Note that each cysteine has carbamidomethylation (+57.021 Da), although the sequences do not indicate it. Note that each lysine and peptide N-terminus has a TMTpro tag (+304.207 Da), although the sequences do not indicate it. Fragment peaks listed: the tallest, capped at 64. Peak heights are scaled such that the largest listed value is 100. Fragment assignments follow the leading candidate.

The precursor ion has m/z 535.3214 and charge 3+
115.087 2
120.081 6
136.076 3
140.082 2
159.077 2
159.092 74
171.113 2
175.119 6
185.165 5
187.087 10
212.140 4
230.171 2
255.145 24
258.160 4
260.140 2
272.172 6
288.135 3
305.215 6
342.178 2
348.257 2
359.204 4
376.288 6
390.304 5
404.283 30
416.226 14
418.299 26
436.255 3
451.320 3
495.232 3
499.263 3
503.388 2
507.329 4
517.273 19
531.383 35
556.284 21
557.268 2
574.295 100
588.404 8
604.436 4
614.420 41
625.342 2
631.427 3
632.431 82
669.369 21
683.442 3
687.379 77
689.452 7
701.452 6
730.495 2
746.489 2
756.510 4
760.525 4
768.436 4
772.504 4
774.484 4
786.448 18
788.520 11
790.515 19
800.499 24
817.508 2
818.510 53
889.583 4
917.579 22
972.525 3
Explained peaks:
175.119,y1 +R
272.172,y2 +P
359.204,y3 +S
416.226,y4 +G
517.273,y5 +T
574.295,y6 +G
687.379,y7 +I
786.448,y8 +V
972.525,y9 +W
418.299,b1 +L
531.383,b2 +L
632.431,b3 +T
818.510,b4 +W
917.579,b5 +V
255.145,y2-NH3
342.178,y3-NH3
499.263,y5-H2O
556.284,y6-H2O
557.268,y6-NH3
669.369,y7-H2O
768.436,y8-H2O
614.420,b3-H2O
800.499,b4-H2O
390.304,a1
503.388,a2
604.436,a3
790.515,a4
889.583,a5
159.077,internal GT
171.113,internal IG
260.140,internal TW-CO
288.135,internal TW
159.092,imm. W
305.215,intact tag
Sequence: LLTWVIGTGSPR
Probability correct: 99%
Chemical formula: C68[13C]7H123N17[15N]2O19
Precursor mass error: +0.3 ppm
Explained intensity: 83%
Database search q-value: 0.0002

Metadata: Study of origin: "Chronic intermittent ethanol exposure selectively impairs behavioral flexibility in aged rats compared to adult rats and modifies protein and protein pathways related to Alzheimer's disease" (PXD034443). Taxonomy: Rattus norvegicus. The enzyme used for digestion was trypsin. MS used: Q Exactive HF.